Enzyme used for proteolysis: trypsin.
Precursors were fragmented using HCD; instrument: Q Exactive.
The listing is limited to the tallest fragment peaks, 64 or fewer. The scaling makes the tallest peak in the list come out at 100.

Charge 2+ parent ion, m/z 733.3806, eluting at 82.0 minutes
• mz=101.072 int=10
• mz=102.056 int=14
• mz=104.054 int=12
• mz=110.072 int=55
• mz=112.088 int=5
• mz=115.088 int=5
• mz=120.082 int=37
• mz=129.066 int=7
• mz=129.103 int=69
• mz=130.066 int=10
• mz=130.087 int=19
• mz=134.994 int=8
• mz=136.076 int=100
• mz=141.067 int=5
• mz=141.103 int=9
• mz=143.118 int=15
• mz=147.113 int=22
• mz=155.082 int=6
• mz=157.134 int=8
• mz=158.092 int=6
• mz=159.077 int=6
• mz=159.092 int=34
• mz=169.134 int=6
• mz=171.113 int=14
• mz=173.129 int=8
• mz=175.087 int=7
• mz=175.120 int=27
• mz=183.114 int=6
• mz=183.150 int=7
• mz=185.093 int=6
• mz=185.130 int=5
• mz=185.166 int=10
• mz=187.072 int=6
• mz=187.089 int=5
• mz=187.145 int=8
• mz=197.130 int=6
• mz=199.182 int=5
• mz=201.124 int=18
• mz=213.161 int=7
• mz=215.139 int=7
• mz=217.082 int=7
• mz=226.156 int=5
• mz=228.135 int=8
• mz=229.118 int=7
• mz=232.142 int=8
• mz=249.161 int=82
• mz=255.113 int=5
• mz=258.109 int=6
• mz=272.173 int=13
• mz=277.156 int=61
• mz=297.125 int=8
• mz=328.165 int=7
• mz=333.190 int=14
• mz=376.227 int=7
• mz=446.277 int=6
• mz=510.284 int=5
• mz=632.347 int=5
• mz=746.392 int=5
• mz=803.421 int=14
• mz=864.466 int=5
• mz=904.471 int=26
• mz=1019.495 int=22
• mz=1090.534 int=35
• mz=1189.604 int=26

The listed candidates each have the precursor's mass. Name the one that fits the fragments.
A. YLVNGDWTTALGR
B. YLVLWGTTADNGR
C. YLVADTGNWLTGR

Best fit: C

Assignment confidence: very high
Assignments: 175.120 = y1 +R; 232.142 = y2 +G; 333.190 = y3 +T; 446.277 = y4 +L; 746.392 = y6 +NW; 803.421 = y7 +G; 904.471 = y8 +T; 1019.495 = y9 +D; 1090.534 = y10 +A; 1189.604 = y11 +V; 277.156 = b2 +YL; 376.227 = b3 +V; 158.092 = y1-NH3; 249.161 = a2; 141.067 = internal-TG-H2O; 143.118 = internal-VA-CO; 159.077 = internal-TG; 171.113 = internal-VA; 185.166 = internal-LV-CO; 187.072 = internal-AD; 187.145 = internal-LT-CO; 197.130 = internal-LT-H2O; 213.161 = internal-LV; 215.139 = internal-LT; 217.082 = internal-DT; 112.088 = Imm-R-NH3; 136.076 = Imm-Y; 159.092 = Imm-W